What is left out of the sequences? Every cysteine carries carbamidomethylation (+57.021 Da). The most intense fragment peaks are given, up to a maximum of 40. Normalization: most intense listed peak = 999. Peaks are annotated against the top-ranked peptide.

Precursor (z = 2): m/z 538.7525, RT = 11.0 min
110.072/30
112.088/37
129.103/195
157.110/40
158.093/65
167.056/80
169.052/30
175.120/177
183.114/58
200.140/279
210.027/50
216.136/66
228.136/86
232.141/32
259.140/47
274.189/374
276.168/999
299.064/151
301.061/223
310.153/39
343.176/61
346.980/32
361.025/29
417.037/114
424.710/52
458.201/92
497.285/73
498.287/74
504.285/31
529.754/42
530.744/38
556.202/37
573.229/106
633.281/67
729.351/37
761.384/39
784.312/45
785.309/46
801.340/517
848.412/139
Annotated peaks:
imm(R-NH3) 112.088
y1-H2O+ 157.110
y1-NH3+ 158.093
y1+ 175.120
y2-NH3+ 259.140
y2+ 276.168
b3+ 343.176
b4+ 458.201
y4+ 504.285
precursor-H2O++ 529.754
b5-NH3+ 556.202
b5+ 573.229
b7-NH3+ 784.312
b7-NH3+ 13C 785.309
b7+ 801.340
Matches: {"RADDDLDTR": 0.99}
Molecular formula: C41H69N15O19 | Error: +1.0 ppm | Backbone bonds with an ion: 5 of 8 | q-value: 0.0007 | Protein match: D-3-phosphoglycerate dehydrogenase (AXG93_1333s1150, A0A176WQX5) | Residues: 448-456 | Taxon: Marchantia polymorpha | Precursor neutral mass: 1075.490 Da | Order not fixed by the main ion series: R1-D3, L6-D7

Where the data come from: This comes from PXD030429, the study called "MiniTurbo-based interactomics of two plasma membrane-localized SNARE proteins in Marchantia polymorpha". The origin of the sample is Marchantia polymorpha. Enzyme: trypsin. Measured on Q Exactive (HCD).